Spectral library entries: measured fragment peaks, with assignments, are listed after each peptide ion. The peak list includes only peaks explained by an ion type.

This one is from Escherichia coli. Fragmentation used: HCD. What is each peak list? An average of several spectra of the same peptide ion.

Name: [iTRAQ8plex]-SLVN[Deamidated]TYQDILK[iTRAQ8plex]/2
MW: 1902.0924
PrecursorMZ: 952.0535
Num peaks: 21
136.076 13 Imm-Y
305.209 39 tag ion
392.242 75 b1
451.316 100 y1
477.332 12 a2
487.314 20 b2-H2O
505.328 74 b2
564.399 36 y2
576.401 25 a3
604.396 89 b3
677.482 28 y3
719.423 74 b4
792.508 10 y4
802.458 7 b5-H2O
820.468 8 b5
1184.668 31 y7
1226.600 30 b8
1299.691 22 y8
1300.707 24 y8 isotope
1339.700 20 b9
1452.781 9 b10
Est. probability: 0.99

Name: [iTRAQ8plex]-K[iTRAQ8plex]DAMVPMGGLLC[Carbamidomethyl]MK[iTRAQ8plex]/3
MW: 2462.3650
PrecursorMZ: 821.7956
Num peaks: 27
104.054 9 Imm-M
201.107 29 internal-PM-CO
229.102 18 internal-PM
286.124 9 internal-PMG
305.212 19 tag ion
343.147 16 internal-PMGG
369.261 13 b1++
426.775 92 b2++
451.320 40 y1
456.232 11 internal-PMGGL
462.295 72 b3++
527.815 100 b4++
577.350 60 b5++
582.361 21 y2
737.519 7 b1
742.394 31 y3
748.419 19 b9++
804.963 8 b10++
852.544 13 b2
855.481 16 y4
923.580 11 b3
1026.616 8 a4
1054.623 29 b4
1082.607 15 y7
1125.697 7 a5
1153.693 25 b5
1310.704 27 y9
Est. probability: 0.99